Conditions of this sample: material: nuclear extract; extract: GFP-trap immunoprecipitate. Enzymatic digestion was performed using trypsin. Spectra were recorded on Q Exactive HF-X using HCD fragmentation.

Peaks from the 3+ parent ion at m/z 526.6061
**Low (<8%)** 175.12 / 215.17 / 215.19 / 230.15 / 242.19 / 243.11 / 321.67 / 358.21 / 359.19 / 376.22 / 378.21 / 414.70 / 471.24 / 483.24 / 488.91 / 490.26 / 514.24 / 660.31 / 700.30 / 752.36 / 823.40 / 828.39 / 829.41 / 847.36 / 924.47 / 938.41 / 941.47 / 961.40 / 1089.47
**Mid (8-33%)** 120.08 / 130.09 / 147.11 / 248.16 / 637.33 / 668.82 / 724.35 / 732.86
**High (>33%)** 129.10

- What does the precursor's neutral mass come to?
  1576.796 Da [(m/z − 1.00728) × 3].

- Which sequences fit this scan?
  IKNRQDADFNQTK
P(correct): 0.99

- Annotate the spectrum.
  120.08 -> immonium F, 129.10 -> y1-H2O, 130.09 -> y1-NH3, 147.11 -> y1, 230.15 -> y2-H2O, 242.19 -> b2, 243.11 -> internal NQ, 248.16 -> y2, 358.21 -> y3-H2O, 359.19 -> y3-NH3, 376.22 -> y3, 378.21 -> b6²⁺, 471.24 -> b8²⁺, 488.91 -> y12³⁺, 490.26 -> y4, 514.24 -> internal NRQD, 637.33 -> y5, 660.31 -> y11-NH3²⁺, 668.82 -> y11²⁺, 724.35 -> y12-NH3²⁺, 732.86 -> y12²⁺, 752.36 -> y6, 823.40 -> y7, 938.41 -> y8, 941.47 -> b8